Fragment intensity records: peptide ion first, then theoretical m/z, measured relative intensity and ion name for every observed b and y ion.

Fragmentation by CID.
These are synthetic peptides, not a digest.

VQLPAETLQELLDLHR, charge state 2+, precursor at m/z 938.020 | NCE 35
312.178; I=4.0 = y2
341.218; I=3.0 = b3
425.262; I=11.0 = y3
512.283; I=1.0 = y8^2
540.289; I=16.0 = y4
638.351; I=3.0 = b6
653.373; I=13.0 = y5
683.870; I=3.0 = y11^2
719.388; I=2.0 = y12^2
739.398; I=2.0 = b7
766.457; I=11.0 = y6
767.915; I=100.0 = y13^2
824.457; I=59.0 = y14^2
852.483; I=3.0 = b8
888.486; I=2.0 = y15^2
895.500; I=12.0 = y7
980.541; I=2.0 = b9
1023.558; I=15.0 = y8
1109.584; I=4.0 = b10
1136.642; I=9.0 = y9
1222.668; I=5.0 = b11
1237.690; I=16.0 = y10
1335.752; I=5.0 = b12
1366.733; I=5.0 = y11
1437.770; I=3.0 = y12
1450.779; I=5.0 = b13
1534.822; I=36.0 = y13
1563.863; I=3.0 = b14
1647.906; I=5.0 = y14
1700.922; I=5.0 = b15

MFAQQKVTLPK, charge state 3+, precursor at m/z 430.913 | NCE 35
244.166; I=2.0 = y2
279.116; I=7.0 = b2
350.153; I=1.0 = b3
417.221; I=2.0 = b7^2
458.297; I=2.0 = y4
471.293; I=1.0 = y8^2
506.811; I=76.0 = y9^2
557.366; I=2.0 = y5
580.345; I=100.0 = y10^2
606.270; I=1.0 = b5

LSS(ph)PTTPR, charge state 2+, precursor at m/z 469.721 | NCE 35
175.119; I=6.0 = y1
201.123; I=29.0 = b2
272.172; I=41.0 = y2
286.164; I=9.0 = y5^2
368.122; I=40.0 = b3
369.663; I=14.0 = y6^2
373.219; I=18.0 = y3
413.179; I=21.0 = y7^2
474.267; I=4.0 = y4
566.222; I=6.0 = b5
571.320; I=100.0 = y5
667.270; I=2.0 = b6
738.318; I=34.0 = y6
764.323; I=3.0 = b7
825.350; I=17.0 = y7

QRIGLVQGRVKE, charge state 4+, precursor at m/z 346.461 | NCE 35
148.060; I=6.7 = y1
272.496; I=13.3 = y7^3
276.155; I=6.7 = y2
285.167; I=10.0 = b2
294.677; I=3.3 = y5^2
310.191; I=13.3 = y8^3
329.198; I=3.3 = y9^3
358.706; I=20.0 = y6^2
408.240; I=100.0 = y7^2
412.595; I=36.7 = b11^3
418.926; I=16.7 = y11^3
455.272; I=6.7 = b4
464.782; I=13.3 = y8^2
493.293; I=16.7 = y9^2
549.835; I=6.7 = y10^2